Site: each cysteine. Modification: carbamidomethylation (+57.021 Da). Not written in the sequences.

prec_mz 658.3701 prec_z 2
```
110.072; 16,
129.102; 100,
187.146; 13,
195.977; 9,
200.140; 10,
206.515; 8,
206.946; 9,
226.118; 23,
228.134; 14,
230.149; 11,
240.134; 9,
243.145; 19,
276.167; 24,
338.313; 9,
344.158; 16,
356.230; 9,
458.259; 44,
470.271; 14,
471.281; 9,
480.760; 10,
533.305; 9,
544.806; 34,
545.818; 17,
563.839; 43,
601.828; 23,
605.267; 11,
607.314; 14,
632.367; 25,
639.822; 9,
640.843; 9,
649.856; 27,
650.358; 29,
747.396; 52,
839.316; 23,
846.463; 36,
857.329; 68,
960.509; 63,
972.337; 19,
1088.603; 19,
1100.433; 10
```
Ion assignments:
y2: 276.167
y4: 533.305
y5: 632.367
y6: 747.396
y7: 846.463
y8: 960.509
y8^2+: 480.760
y9: 1088.603
y9^2+: 544.806
y10^2+: 601.828
b2: 228.134
b3: 356.230
b4: 470.271
a2: 200.140
parent-17^2+: 649.856
int. NK: 243.145
int. VKET: 458.259
parent-17^2+ iso1: 650.358
Candidate: LNKNVDVKETR - confident
PTMs: none
Elemental formula: C55H98N18O19
Monoisotopic mass: 1314.7256 Da
Error: +0.1 ppm
Bond coverage: 8 of 10
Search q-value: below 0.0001
Species: Bacillus atrophaeus
Order not fixed by the main ion series: K8-E9, T10-R11

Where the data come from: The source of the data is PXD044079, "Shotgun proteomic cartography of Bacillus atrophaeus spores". Sample organism: Bacillus atrophaeus ATCC 9372. Experimental condition: strain: ATCC 9372; material: spores; extract: SDS-PAGE single band, trypsin digest. The sample was digested using trypsin. Data acquired on Q Exactive HF.